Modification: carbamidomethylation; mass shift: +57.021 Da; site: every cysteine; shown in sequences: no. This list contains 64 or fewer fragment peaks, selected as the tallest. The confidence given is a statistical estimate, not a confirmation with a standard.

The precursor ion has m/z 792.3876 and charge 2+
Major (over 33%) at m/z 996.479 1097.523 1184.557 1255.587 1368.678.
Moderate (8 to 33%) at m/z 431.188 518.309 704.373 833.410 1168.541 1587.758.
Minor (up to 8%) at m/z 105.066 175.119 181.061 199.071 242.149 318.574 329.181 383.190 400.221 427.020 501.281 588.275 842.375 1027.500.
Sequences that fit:
#1 SQLASTYEGEPFVR: 0.99
Modified residues: none
Calculated mass: 1582.7627 Da
Precursor error: -1.3 ppm
Bond coverage: 9 of 13
Protein: Probable N-acetyl-gamma-glutamyl-phosphate reductase, chloroplastic (CHLRE_03g146187v5, A8J2X6)
Protein positions: 298-311
Protein's organism: Chlamydomonas reinhardtii
Measured neutral mass: 1582.761 Da
Assignments: 1255.587 y11, 1184.557 y10, 1097.523 y9, 1368.678 y12, 996.479 y8, 704.373 y6, 833.410 y7, 518.309 y4, 501.281 y4-NH3, 329.181 b3, 175.119 y1, 400.221 b4, 383.190 b4-NH3, 242.149 int(QL), 199.071 b2-NH3

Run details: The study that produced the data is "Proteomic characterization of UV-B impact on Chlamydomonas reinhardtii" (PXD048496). The sample was prepared from Chlamydomonas reinhardtii. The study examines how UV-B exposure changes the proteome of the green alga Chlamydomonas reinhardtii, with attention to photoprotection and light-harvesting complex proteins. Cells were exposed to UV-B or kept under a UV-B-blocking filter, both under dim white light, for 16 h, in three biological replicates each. Experimental condition: material: cells, membrane-enriched pellet; treatment: UV-B; time: 16 h; medium: High Salt Medium. The enzyme used for digestion was trypsin. Acquired on Q Exactive HF.